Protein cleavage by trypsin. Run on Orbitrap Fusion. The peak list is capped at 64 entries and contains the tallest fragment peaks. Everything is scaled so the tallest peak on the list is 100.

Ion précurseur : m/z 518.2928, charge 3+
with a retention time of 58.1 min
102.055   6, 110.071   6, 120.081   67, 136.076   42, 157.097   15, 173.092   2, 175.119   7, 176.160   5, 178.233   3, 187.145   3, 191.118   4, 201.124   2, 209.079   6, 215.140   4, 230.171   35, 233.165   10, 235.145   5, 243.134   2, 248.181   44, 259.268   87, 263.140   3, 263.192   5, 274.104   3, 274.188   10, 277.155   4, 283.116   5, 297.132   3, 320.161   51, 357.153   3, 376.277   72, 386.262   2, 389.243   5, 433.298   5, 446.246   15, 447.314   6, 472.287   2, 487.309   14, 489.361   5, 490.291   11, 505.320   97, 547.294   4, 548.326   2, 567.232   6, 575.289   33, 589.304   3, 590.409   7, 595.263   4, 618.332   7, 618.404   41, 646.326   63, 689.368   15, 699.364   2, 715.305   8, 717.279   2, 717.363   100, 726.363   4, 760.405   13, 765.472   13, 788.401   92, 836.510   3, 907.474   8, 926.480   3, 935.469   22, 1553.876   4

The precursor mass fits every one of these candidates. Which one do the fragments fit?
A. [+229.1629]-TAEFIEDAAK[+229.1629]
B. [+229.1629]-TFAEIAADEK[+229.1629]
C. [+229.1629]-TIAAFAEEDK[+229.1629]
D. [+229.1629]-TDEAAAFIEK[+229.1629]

Selected: D, [+229.1629]-TDEAAAFIEK[+229.1629].

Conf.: almost certain, 99%
Peak labels: b(5) 717.36, y(2) 505.32, b(6) 788.40, y(1) 376.28, imm F 120.08, b(4) 646.33, y(3) 618.40, whole tag 230.17, b(3) 575.29, b(7) 935.47, b(2) 446.25, a(5) 689.37, y(2)-H2O 487.31, y(4) 765.47, a(6) 760.41, a(7) 907.47, a(4) 618.33, imm E 102.06, int(IE-CO) 215.14, a(3) 547.29, y(5) 836.51, int(IE) 243.13